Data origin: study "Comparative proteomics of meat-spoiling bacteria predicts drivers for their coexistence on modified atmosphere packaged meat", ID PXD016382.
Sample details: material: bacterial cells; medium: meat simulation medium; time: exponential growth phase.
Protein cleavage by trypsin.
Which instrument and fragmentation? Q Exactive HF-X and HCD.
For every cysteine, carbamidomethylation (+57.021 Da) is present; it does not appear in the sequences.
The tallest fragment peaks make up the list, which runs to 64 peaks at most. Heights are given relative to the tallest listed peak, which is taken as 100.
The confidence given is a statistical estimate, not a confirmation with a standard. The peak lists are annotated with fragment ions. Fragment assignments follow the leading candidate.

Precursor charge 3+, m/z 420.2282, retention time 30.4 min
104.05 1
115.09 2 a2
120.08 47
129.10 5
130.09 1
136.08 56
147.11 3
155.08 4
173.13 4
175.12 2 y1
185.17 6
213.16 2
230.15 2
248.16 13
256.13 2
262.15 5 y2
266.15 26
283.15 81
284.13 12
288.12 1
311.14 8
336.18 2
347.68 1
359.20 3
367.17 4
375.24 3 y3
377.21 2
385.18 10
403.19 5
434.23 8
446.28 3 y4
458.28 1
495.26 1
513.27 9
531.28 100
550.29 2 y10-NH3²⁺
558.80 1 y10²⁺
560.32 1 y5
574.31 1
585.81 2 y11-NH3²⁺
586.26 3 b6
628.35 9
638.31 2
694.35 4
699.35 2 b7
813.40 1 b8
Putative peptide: AADRGDLNAISR [90%]
Modifications: none
Elemental formula: C50H87N19O19
Bond coverage: 7 of 11
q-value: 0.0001
Protein match: PTS mannose/fructose/sorbose transporter subunit IIC (levF, A0A1D2KXC6)
Residues: 127-138
Neutral mass: 1257.663 Da
Residues whose order the peaks leave open: D3-D6
Probable co-eluting peptide: FYPGETK (2+), giving 147.11 y1, 248.16 y2, 311.14 b2, 377.21 y3, 434.23 y4, 531.28 y5, 694.35 y6